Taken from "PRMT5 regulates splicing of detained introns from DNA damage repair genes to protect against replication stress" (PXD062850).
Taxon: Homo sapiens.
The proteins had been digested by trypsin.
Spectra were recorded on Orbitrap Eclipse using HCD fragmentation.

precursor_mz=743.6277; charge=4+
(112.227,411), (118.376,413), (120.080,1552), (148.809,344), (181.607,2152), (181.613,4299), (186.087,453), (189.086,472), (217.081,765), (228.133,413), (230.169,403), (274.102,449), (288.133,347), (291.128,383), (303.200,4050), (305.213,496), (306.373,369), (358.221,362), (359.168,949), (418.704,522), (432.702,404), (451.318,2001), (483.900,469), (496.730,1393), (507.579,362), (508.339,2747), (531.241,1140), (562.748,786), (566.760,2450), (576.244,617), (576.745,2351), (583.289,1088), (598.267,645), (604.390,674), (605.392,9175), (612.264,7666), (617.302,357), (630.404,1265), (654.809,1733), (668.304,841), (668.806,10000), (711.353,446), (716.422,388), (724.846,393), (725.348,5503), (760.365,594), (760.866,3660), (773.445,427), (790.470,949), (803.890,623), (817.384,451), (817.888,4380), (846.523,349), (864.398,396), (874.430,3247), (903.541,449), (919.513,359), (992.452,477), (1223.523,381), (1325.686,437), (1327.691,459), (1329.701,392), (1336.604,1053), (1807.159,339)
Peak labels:
| m/z | ion |
|---|---|
| 451.318 | y1 |
| 508.339 | y2 |
| 605.392 | y3 |
| 303.200 | y3(2+) |
| 790.470 | y5 |
| 919.513 | y6 |
| 359.168 | b3(2+) |
| 864.398 | b4 |
| 432.702 | b4(2+) |
| 992.452 | b5 |
| 496.730 | b5(2+) |
| 576.745 | b6(2+) |
| 1223.523 | b7 |
| 612.264 | b7(2+) |
| 1336.604 | b8 |
| 668.806 | b8(2+) |
| 725.348 | b9(2+) |
| 760.866 | b10(2+) |
| 817.888 | b11(2+) |
| 874.430 | b12(2+) |
| 716.422 | y4-17 |
| 773.445 | y5-17 |
| 186.087 | internal-AN |
| 189.086 | internal-SE-28 |
| 217.081 | internal-SE |
| 228.133 | internal-NL |
| 274.102 | internal-SEG |
| 120.080 | Imm-F |
| 305.213 | intact tag |
Likeliest peptide: (tmtpro)-C(cam)HDFQC(cam)ALLANLFASEGQPGK(tmtpro) (0.99)
PTMs: a TMTpro tag on the N-terminus, carbamidomethylation on C1, carbamidomethylation on C6 and a TMTpro tag on K21
Calculated monoisotopic mass: 2970.4977 Da
Precursor error: -5.4 ppm
Share of listed intensity explained: 71%
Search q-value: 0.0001
Neutral mass: 2970.482 Da